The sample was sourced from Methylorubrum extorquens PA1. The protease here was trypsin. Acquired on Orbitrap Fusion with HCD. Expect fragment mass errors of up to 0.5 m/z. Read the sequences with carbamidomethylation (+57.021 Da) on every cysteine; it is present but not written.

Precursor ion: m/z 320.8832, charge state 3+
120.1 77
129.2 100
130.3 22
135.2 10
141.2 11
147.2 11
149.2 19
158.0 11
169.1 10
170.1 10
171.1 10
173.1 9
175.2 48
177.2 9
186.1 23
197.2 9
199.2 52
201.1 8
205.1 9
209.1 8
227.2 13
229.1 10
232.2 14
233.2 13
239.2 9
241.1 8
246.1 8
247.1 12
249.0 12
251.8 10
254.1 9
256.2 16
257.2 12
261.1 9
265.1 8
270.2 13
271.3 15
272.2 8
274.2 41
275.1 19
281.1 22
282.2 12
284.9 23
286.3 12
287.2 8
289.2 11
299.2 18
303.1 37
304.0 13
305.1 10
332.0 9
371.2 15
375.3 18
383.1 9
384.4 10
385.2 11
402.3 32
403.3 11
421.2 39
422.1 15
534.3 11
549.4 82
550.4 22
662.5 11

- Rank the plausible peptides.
  GKLIFVRK [high, 99%]

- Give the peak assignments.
  147.2 (y1); 303.1 (y2); 402.3 (y3); 549.4 (y4); 332.0 (y5(2+)); 186.1 (b2); 299.2 (b3); 169.1 (b2-NH3); 120.1 (immonium F); 403.3 (y3 M+1); 550.4 (y4 M+1)

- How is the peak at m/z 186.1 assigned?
  That's b2 at m/z 186.1, in other words the first 2 residues (GK), charge 1+.

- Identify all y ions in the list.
  y1, y2, y3, y4 and y5.

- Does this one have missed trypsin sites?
  2, namely after K2 and R7.